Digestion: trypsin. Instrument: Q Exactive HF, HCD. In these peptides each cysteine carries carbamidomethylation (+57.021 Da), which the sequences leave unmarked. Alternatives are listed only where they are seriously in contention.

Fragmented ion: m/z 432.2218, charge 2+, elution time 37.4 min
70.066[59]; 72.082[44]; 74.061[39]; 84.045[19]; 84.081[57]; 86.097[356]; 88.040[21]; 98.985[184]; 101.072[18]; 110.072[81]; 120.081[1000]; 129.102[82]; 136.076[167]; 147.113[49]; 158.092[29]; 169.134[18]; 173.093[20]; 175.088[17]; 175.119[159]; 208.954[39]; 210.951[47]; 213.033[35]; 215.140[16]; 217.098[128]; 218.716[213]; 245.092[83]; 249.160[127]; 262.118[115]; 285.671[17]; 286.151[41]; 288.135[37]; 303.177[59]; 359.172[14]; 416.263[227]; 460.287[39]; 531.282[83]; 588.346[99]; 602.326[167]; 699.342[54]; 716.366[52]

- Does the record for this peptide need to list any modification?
  Nope.

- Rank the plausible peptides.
  FNADLQR, 99%

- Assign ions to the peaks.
  * 84.045 = immonium Q-NH3
* 86.097 = immonium L/I
* 88.040 = immonium D
* 101.072 = immonium Q
* 120.081 = immonium F
* 158.092 = y1-NH3
* 175.119 = y1
* 245.092 = b2-NH3
* 262.118 = b2
* 286.151 = y2-NH3
* 303.177 = y2
* 416.263 = y3
* 531.282 = y4
* 602.326 = y5
* 699.342 = y6-NH3
* 716.366 = y6